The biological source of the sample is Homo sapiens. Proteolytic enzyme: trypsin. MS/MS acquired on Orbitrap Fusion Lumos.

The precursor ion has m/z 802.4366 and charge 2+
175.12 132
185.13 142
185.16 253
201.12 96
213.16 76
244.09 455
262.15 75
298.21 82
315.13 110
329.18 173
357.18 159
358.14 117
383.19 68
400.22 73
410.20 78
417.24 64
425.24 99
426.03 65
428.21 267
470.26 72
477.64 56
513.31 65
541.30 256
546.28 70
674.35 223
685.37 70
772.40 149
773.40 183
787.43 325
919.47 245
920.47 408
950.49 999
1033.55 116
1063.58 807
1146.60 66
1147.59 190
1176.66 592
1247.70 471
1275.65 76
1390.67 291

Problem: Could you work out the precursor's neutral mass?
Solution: Neutral mass: 1602.859 Da; formula: (m/z − 1.00728) × 2.

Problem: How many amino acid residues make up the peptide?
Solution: Residues: 14.

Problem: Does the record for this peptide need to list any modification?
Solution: No reportable modification.

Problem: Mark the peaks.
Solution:
y1 +R	175.12
y3 +IE	417.24
y4 +E	546.28
y5 +Q	674.35
y6 +L	787.43
y7 +Y	950.49
y8 +L	1063.58
y9 +L	1176.66
y10 +A	1247.70
b3 +AGD	244.09
b4 +I	357.18
b5 +A	428.21
b6 +L	541.30
y3-NH3	400.22
b5-H2O	410.20
a4	329.18
int(IA)	185.13
int(IAL)	298.21

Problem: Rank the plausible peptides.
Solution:
1) AGDIALLYLQEIER	almost certain, 99%

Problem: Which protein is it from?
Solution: Tetratricopeptide repeat protein 7B (TTC7B, Q86TV6), residues 179 to 192.

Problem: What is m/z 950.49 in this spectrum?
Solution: m/z 950.49, ion y7, the last 7 residues (YLQEIER), charge 1+.

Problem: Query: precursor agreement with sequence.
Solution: Calc. m/z 802.4381, error -1.9 ppm.

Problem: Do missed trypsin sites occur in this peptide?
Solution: No missed sites.